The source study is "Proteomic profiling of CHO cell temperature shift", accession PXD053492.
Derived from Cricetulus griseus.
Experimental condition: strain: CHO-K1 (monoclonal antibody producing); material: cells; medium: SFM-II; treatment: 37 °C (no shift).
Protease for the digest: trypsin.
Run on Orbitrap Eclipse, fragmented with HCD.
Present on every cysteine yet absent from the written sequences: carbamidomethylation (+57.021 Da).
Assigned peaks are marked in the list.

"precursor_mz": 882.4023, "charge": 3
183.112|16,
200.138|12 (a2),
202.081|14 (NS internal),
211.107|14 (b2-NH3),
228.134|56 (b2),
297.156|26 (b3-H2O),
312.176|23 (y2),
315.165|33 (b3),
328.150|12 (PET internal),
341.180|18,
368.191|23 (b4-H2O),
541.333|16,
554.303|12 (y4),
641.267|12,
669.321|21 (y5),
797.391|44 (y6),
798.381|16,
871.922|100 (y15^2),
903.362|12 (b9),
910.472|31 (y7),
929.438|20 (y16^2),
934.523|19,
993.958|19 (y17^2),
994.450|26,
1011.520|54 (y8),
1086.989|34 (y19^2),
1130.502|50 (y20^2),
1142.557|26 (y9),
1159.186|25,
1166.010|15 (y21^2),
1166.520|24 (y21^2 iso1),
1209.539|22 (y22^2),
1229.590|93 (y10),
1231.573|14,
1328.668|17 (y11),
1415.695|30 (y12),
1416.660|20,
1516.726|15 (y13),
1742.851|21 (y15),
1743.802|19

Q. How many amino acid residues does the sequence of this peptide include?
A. 24 residues long.

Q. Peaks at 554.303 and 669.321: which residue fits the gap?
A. The residue matching the gap of 115.018 is aspartate (D), residue mass 115.027.

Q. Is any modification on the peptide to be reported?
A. No, none.

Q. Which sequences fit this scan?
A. LNSASGEEDPETSVSMTLQDEIHR
Reliability: 0.99

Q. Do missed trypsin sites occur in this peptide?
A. No missed sites.

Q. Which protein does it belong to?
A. WD repeat-containing protein 3 (Wdr3, A0A061IKB4), residues 330 to 353 (not unique: other genes encoding it, 1).

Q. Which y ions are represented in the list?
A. y2, y4, y5, y6, y7, y8, y9, y10, y11, y12, y13, y15, y16, y17, y19, y20, y21 and y22.